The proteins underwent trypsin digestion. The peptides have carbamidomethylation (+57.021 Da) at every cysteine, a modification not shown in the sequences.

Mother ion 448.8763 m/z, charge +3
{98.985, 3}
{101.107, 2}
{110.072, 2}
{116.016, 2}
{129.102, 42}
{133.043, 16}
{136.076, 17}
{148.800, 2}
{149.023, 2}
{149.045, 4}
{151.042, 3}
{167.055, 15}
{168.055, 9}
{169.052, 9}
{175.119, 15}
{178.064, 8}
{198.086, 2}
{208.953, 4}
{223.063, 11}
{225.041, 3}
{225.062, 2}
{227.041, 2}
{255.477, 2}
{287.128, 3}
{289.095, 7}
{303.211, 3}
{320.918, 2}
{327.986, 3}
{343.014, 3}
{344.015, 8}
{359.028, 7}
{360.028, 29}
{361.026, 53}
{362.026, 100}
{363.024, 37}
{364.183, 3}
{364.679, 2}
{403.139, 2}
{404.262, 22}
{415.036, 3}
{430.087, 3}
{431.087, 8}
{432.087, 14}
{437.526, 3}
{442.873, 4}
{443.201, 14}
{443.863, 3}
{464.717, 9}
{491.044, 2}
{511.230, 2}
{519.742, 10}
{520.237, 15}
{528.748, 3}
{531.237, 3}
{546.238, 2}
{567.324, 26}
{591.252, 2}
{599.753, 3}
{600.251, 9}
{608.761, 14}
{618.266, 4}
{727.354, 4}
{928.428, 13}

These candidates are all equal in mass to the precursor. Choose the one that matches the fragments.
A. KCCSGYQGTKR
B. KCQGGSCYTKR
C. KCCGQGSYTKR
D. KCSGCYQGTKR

B (KCQGGSCYTKR). Compare the matched b and y ions: 5 for A, 12 for B, 6 for C and 5 for D.

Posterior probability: 99%
Peaks accounted for:
* 567.324 = y4
* 404.262 = y3
* 136.076 = Y immonium
* 133.043 = C(cam) immonium
* 520.237 = y9-17^2
* 175.119 = y1
* 443.201 = precursor-17^3
* 608.761 = y10^2
* 928.428 = y8
* 519.742 = y9-18^2
* 464.717 = y8^2
* 600.251 = b6-18
* 442.873 = precursor-18^3
* 618.266 = b6
* 727.354 = y5
* 599.753 = y10-18^2
* 364.183 = y5^2
* 303.211 = y2
* 528.748 = y9^2
* 531.237 = b5
* 101.107 = a1
* 403.139 = int CQGG